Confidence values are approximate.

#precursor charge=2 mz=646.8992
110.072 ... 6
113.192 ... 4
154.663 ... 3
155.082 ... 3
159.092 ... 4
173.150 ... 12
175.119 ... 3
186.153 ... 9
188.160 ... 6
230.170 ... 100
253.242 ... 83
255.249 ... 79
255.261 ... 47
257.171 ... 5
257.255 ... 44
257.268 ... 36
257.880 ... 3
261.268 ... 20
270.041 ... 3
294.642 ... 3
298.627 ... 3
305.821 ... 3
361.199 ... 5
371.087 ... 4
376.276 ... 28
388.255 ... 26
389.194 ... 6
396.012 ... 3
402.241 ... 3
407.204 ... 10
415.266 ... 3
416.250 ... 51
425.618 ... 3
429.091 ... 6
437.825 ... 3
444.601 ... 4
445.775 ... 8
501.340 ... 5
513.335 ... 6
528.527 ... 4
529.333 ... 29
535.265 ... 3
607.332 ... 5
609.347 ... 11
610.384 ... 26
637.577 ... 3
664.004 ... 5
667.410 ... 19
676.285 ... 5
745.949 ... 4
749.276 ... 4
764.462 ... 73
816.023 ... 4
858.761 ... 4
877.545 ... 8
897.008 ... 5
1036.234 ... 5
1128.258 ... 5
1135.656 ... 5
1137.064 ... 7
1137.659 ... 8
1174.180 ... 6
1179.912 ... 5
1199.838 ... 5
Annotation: 110.072: immonium H | 159.092: immonium W | 230.170: intact tag | 376.276: y1 | 388.255: a1 | 389.194: PGPH internal | 416.250: b1 | 501.340: a2 | 513.335: y2 | 529.333: b2 | 610.384: y3 | 667.410: y4 | 764.462: y5 | 877.545: y6
Possible sequences:
1. (tmt)-WLPGPHK(tmt) (0.99)
Mods: a TMT 6/10/11-plex tag on the N-terminus and a TMT 6/10/11-plex tag on K7
Formula: C57[13C]8H99N13[15N]2O12
Monoisotopic mass: 1291.7807 Da
Precursor error: +2.5 ppm
Intensity explained: 42%
Bond coverage: 6 of 6
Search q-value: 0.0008

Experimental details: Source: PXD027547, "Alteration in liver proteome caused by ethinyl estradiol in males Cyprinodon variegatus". Organism(s): Cyprinodon variegatus. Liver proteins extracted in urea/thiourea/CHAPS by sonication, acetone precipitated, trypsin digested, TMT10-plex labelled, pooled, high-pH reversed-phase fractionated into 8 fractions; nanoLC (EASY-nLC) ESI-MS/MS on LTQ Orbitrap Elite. Experimental condition: run type: fraction series; material: liver; sex: male; TMT mix: 5 ethinyl estradiol 100 ng/L pools and 5 solvent control (DMSO) pools; time: 7 days exposure. Protein cleavage by trypsin. Mass spectrometer: LTQ Orbitrap Elite.